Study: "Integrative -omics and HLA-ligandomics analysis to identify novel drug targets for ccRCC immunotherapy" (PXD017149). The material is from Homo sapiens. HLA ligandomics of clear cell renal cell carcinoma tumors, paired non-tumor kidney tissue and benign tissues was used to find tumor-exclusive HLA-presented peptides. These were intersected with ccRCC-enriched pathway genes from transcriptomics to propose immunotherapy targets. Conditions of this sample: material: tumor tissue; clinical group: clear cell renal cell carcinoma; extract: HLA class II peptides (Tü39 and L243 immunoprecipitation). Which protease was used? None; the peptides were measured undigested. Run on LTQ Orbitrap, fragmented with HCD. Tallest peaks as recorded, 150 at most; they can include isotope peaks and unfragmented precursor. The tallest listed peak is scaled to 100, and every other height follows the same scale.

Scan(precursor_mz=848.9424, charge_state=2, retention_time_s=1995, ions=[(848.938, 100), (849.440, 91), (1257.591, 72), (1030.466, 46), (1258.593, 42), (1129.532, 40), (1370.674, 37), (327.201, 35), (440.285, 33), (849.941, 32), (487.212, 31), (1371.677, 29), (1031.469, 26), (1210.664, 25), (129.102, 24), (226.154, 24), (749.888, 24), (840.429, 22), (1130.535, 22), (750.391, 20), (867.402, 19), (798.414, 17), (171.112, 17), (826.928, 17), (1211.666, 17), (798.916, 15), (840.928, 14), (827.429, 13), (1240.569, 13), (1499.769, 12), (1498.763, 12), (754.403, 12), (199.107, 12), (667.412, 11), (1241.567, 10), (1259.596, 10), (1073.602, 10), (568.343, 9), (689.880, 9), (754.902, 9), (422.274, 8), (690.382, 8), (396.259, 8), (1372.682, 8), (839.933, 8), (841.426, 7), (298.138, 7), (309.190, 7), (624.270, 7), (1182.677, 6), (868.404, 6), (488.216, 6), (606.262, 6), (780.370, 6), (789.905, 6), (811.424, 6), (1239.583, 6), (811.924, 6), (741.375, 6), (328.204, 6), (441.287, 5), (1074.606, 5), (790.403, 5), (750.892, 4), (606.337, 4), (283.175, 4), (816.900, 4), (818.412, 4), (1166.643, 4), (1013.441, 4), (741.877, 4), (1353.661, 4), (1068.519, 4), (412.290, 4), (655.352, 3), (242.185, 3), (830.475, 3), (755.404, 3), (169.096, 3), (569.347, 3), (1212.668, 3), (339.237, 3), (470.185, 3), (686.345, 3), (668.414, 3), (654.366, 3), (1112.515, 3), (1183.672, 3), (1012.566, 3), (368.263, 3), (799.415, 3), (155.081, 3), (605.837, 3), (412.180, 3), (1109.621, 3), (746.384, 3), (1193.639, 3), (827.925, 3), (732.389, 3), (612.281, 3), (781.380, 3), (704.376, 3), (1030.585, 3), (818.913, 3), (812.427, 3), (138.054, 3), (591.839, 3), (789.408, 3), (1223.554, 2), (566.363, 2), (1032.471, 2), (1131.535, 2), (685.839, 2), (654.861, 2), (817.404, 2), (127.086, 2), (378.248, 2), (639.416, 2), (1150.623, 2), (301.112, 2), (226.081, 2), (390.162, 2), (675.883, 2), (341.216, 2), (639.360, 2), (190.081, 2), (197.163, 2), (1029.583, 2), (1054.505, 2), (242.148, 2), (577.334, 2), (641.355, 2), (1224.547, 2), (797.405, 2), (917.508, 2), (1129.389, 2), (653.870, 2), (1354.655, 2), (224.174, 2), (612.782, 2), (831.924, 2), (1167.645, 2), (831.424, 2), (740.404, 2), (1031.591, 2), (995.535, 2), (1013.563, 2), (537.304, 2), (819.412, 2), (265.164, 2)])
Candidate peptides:
1. TPKIQVYSRHPAENG	99%
Chemical formula: C74H117N23O23 | Calculated mass: 1695.8693 Da | Precursor mass error: +0.6 ppm | Intensity explained: 86% | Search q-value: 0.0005 | Source protein: Beta-2-microglobulin (B2M, P61769) | Position in protein: 24-38 | Protein's organism: Homo sapiens | Measured neutral mass: 1695.870 Da | Residues the ladder does not order: none
Marked peaks:
190.081,y2
390.162,y4
487.212,y5
624.270,y6
780.370,y7
867.402,y8
1030.466,y9
1129.532,y10
1257.591,y11
1370.674,y12
685.839,y12^2
1498.763,y13
749.888,y13^2
798.414,y14^2
199.107,b2
327.201,b3
440.285,b4
568.343,b5
667.412,b6
830.475,b7
917.508,b8
1073.602,b9
537.304,b9^2
1210.664,b10
605.837,b10^2
654.366,b11^2
689.880,b12^2
754.403,b13^2
811.424,b14^2
301.112,y3-H2O
470.185,y5-NH3
606.262,y6-H2O
1013.441,y9-NH3
1112.515,y10-NH3
1239.583,y11-H2O
1240.569,y11-NH3
741.375,y13-NH3^2
789.408,y14-H2O^2
789.905,y14-NH3^2
309.190,b3-H2O
422.274,b4-H2O
1193.639,b10-NH3
171.112,a2
412.290,a4
639.416,a6
839.933,p-H2O^2
840.429,p-NH3^2
848.938,p^2
169.096,PA internal
226.154,PK internal
242.148,IQ internal
242.185,KI internal
298.138,PAE internal
339.237,PKI internal
341.216,IQV internal
412.180,PAEN internal
566.363,PKIQV internal
328.204,b3 iso1
441.287,b4 iso1
488.216,y5 iso1
569.347,b5 iso1
654.861,b11^2 iso1
668.414,b6 iso1
686.345,y12^2 iso1
690.382,b12^2 iso1
741.877,y13-NH3^2 iso1
750.391,y13^2 iso1
750.892,y13^2 iso2
754.902,b13^2 iso1
755.404,b13^2 iso2
781.380,y7 iso1
790.403,y14-NH3^2 iso1
798.916,y14^2 iso1
799.415,y14^2 iso2
811.924,b14^2 iso1
812.427,b14^2 iso2
840.928,p-NH3^2 iso1
841.426,p-NH3^2 iso2
849.440,p^2 iso1
849.941,p^2 iso2
868.404,y8 iso1
1031.469,y9 iso1
1032.471,y9 iso2
1074.606,b9 iso1
1130.535,y10 iso1
1131.535,y10 iso2
1211.666,b10 iso1
1212.668,b10 iso2
1241.567,y11-NH3 iso1
1258.593,y11 iso1
1259.596,y11 iso2
1371.677,y12 iso1
1372.682,y12 iso2
1499.769,y13 iso1